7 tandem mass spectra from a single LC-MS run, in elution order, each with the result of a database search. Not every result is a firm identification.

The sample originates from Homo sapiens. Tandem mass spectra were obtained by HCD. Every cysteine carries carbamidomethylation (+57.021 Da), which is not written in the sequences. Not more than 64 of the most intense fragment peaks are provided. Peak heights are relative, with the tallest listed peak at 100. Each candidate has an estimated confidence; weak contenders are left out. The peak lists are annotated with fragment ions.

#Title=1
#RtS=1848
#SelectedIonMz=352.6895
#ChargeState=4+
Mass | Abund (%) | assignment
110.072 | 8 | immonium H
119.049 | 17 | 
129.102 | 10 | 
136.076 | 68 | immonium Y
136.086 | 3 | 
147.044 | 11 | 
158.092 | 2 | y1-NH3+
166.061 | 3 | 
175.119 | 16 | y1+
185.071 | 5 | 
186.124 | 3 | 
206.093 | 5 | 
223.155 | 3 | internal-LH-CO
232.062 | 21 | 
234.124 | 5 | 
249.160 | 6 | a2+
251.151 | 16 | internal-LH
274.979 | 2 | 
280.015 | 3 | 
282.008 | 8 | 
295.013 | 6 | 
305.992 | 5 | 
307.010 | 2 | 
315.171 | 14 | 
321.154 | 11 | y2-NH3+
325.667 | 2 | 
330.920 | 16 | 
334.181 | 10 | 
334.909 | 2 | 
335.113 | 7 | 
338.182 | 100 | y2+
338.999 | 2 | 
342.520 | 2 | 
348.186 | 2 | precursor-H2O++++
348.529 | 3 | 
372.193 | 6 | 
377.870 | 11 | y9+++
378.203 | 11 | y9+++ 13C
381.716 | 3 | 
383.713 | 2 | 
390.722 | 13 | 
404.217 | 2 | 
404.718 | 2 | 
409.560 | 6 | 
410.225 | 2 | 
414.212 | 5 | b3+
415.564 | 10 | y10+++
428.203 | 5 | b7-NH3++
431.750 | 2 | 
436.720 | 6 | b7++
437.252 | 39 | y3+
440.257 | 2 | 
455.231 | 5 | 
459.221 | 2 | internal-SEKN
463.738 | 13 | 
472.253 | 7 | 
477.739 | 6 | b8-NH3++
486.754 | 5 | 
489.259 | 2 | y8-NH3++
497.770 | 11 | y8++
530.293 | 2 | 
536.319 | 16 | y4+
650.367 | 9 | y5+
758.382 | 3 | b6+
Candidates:
- YLHSEKNVVYR | 0.99

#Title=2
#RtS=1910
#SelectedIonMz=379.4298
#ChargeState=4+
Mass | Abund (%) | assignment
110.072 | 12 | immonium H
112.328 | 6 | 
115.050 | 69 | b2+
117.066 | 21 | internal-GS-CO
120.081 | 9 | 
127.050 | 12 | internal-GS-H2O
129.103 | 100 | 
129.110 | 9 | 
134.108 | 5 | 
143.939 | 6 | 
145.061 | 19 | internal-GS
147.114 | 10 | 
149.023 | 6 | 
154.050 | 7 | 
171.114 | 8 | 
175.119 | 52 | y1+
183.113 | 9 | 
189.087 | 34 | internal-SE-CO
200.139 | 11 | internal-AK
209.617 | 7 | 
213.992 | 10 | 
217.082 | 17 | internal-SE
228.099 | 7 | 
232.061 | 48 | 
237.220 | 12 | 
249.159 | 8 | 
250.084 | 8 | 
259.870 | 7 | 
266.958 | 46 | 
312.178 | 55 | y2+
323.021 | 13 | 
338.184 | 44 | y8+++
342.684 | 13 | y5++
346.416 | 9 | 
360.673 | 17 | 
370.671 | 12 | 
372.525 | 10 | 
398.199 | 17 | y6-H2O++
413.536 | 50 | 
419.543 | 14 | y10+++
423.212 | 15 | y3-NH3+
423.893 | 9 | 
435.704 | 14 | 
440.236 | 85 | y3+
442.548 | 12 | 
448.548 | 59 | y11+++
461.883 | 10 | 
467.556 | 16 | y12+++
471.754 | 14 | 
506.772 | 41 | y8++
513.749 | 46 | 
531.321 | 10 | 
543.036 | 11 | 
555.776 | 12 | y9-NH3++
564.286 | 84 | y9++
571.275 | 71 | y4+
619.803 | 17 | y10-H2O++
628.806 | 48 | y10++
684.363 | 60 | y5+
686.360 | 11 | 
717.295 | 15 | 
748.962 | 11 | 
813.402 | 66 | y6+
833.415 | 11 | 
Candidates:
- GGGSEDAKEIMQHR | 0.99

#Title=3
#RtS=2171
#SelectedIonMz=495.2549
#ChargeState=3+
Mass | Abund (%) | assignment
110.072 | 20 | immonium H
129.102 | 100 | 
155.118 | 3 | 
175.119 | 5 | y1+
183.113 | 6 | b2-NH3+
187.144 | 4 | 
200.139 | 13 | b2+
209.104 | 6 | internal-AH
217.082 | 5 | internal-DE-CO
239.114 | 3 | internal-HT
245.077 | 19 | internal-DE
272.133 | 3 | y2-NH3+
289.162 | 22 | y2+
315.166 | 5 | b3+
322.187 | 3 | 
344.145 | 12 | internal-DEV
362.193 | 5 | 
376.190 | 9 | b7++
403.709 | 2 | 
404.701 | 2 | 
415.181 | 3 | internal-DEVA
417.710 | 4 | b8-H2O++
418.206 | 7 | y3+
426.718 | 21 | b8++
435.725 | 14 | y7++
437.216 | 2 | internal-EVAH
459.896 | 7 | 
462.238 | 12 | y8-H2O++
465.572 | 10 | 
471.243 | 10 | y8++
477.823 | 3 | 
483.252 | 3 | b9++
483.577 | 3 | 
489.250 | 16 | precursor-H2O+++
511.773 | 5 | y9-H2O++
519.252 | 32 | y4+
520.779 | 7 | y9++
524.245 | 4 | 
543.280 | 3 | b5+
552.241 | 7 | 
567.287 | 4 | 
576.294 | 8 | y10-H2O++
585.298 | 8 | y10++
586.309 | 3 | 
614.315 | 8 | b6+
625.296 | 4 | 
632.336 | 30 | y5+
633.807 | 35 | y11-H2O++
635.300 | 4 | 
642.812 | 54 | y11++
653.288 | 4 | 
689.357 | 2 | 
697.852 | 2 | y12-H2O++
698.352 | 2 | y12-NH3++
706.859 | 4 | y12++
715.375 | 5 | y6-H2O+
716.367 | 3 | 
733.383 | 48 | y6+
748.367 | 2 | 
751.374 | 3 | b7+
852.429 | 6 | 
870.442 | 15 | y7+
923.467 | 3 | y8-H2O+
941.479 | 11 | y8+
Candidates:
- AKDEVAHTLTENR | 0.99

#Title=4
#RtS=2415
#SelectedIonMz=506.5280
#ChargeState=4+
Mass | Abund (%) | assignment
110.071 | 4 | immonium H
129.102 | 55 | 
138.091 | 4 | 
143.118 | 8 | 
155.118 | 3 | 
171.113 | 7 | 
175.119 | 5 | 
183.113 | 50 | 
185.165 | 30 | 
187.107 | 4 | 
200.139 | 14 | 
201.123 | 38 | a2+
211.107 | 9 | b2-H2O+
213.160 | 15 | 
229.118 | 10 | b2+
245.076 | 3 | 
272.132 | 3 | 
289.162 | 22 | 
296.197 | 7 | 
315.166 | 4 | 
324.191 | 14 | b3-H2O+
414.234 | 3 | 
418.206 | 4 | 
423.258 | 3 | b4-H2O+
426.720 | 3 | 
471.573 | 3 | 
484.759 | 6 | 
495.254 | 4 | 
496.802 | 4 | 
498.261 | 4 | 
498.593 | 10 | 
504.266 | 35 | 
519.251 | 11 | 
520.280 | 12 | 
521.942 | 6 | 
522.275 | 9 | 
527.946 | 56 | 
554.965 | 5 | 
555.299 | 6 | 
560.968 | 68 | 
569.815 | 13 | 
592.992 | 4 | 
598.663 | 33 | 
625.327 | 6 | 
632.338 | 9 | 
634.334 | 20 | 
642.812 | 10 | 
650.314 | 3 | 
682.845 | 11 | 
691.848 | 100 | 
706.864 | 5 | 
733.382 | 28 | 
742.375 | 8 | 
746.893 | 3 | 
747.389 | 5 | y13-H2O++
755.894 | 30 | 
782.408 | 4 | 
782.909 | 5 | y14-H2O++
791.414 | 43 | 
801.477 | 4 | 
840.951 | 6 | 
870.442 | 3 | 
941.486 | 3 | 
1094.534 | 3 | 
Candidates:
- EVIVAKDEVAHTLTENRV | 0.60

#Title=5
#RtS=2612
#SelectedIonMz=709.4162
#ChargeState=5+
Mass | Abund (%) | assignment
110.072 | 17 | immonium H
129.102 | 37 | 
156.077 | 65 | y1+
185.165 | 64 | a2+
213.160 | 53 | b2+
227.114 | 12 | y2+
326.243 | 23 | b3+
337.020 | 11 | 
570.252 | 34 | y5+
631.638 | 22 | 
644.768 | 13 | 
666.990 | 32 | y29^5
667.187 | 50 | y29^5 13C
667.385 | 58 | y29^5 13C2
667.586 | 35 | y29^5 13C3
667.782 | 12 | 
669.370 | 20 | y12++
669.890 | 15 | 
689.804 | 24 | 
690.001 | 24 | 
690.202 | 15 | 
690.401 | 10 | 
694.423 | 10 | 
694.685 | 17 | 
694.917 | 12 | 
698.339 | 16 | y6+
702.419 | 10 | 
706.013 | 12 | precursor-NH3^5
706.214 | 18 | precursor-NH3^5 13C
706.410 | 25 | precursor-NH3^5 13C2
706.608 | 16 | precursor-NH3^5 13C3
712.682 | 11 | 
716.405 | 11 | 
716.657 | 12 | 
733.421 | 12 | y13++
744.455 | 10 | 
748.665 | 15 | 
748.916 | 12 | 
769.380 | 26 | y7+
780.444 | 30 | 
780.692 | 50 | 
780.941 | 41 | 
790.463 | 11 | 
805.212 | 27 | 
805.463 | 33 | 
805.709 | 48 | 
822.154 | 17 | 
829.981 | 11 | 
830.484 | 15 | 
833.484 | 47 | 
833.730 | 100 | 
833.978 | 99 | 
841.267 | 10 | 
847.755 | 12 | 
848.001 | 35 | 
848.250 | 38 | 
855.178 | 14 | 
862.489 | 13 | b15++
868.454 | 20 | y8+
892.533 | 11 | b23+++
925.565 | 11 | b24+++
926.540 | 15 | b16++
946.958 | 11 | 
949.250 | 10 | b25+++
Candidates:
- VILVKEKATGRYYAMKILKKEVIVAKDEVAH | 0.90

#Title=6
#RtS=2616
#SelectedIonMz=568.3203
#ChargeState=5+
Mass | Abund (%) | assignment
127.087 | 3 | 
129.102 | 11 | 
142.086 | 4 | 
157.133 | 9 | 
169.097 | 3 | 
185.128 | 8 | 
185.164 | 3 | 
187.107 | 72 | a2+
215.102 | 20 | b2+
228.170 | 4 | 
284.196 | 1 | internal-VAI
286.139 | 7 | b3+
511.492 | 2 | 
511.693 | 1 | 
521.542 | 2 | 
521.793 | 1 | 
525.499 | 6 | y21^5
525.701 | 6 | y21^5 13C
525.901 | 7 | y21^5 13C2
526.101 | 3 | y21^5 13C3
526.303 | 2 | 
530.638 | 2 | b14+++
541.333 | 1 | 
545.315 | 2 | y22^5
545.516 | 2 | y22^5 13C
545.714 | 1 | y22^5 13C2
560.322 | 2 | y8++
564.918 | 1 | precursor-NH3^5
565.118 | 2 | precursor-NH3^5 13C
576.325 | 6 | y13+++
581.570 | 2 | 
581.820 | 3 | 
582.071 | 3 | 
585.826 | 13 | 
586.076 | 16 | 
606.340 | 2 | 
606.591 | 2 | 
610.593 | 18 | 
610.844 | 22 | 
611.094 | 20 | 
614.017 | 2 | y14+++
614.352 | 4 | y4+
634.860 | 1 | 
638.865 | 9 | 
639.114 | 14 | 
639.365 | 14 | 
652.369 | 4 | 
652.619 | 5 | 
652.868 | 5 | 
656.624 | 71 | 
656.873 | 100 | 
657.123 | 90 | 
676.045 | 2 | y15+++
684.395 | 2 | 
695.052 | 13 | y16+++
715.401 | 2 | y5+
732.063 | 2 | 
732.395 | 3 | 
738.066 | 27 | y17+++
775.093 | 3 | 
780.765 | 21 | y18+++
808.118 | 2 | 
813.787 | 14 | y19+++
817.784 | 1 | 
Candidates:
- DVAIVKEGWLHKRGEYIKTWRPR | 0.99

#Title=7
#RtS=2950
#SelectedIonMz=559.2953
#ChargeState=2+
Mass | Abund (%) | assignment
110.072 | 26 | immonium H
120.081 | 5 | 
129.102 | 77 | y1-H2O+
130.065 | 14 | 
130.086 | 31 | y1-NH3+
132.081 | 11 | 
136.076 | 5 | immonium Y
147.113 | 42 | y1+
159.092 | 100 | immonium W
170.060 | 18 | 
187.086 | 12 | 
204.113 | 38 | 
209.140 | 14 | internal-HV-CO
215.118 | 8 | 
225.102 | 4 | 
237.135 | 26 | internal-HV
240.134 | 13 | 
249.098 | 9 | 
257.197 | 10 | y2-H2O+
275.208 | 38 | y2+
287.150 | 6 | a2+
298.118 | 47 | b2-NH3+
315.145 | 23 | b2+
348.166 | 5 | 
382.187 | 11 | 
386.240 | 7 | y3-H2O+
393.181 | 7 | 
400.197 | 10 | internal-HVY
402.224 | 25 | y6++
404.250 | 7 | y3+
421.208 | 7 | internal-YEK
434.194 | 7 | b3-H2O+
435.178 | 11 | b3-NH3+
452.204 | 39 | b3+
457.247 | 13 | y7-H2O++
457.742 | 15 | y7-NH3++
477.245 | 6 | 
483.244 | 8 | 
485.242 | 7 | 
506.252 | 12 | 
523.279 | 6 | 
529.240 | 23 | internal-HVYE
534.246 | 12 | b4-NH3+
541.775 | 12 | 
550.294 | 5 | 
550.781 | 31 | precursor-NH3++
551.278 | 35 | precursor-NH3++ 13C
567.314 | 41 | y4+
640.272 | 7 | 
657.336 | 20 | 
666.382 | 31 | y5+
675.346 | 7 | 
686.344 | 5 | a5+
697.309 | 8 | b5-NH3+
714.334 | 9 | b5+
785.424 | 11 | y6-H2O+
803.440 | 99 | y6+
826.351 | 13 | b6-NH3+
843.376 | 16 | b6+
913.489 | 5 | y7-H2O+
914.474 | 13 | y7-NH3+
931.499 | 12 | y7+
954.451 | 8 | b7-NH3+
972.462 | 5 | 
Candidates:
- WQHVYEKK | 0.99